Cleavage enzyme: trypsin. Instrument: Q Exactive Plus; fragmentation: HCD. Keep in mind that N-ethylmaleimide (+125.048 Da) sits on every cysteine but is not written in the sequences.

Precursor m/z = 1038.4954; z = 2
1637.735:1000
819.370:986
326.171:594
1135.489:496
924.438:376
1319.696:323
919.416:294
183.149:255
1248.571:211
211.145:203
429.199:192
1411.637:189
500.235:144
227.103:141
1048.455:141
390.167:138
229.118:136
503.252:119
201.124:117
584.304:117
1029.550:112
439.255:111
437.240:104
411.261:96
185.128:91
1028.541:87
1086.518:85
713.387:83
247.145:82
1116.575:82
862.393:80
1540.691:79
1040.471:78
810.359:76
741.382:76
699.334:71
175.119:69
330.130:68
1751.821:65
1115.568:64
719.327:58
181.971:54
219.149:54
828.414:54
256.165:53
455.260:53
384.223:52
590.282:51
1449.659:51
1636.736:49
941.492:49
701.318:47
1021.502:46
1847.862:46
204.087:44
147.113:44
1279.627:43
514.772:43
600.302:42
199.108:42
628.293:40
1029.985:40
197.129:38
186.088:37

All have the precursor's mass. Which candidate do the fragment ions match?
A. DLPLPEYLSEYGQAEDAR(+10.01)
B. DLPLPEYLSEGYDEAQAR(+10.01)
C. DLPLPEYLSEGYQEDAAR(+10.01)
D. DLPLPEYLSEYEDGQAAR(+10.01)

B: DLPLPEYLSEGYDEAQAR(+10.01). Count the b and y ions that match: 20 for A, 22 for B, 20 for C and 20 for D.

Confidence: very strong, 99%
Assigned peaks: [(183.149, "int(LP-CO)"), (185.128, "y_1+"), (199.108, "int(PE-CO)"), (201.124, "a_2+"), (211.145, "int(LP)"), (227.103, "int(PE)"), (229.118, "b_2+"), (256.165, "y_2+"), (326.171, "b_3+"), (384.223, "y_3+"), (390.167, "int(PEY)"), (411.261, "a_4+"), (437.240, "int(PLPE)"), (439.255, "b_4+"), (455.260, "y_4+"), (503.252, "int(LPEY)"), (584.304, "y_5+"), (590.282, "int(PEYLS)"), (600.302, "int(PLPEY)"), (699.334, "y_6+"), (713.387, "int(PLPEYL)"), (719.327, "int(PEYLSE)"), (810.359, "y_14-H2O++"), (819.370, "y_14++"), (828.414, "b_7+"), (862.393, "y_7+"), (919.416, "y_8+"), (924.438, "y_16++"), (941.492, "b_8+"), (1029.985, "p-NH3++"), (1048.455, "y_9+"), (1135.489, "y_10+"), (1248.571, "y_11+"), (1411.637, "y_12+"), (1540.691, "y_13+"), (1637.735, "y_14+"), (1847.862, "y_16+")]